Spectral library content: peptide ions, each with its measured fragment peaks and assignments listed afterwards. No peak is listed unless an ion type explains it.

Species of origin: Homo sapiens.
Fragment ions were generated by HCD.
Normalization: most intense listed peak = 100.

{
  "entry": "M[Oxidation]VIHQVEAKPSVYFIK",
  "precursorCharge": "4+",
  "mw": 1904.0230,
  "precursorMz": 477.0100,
  "mz_values": [110.072,120.081,129.102,130.086,136.075,147.113,183.113,185.165,200.139,213.159,219.116,251.150,260.196,296.197,360.199,379.208,407.263,427.243,433.257,461.013,461.263,515.953,553.648,570.329,582.328,591.331,594.292,640.867,669.395,696.384,704.891,707.375,756.426,853.480],
  "intensity_values": [18,33,100,30,28,42,17,13,20,8,24,12,15,7,6,8,15,35,37,31,34,17,7,29,25,13,6,14,6,7,7,7,18,70],
  "label": ["Imm-H","Imm-F","y(1)-H2O","y(1)-NH3","Imm-Y","y(1)","b(2)-CH4SO","VI-CO internal","AK internal","VI internal","a(2)","IH internal","y(2)","b(3)-CH4SO","b(3)","IHQ internal","y(3)","y(7)++","b(4)-CH4SO","p-CH4SO++++","p-CH4SO++++ iso1","y(13)+++","y(14)+++","y(4)","y(10)-H2O++","y(10)++","PSVYF internal","y(11)++","y(5)","y(12)-NH3++","y(12)++","PSVYFI internal","y(6)","y(7)"]
}
Posterior probability: 0.90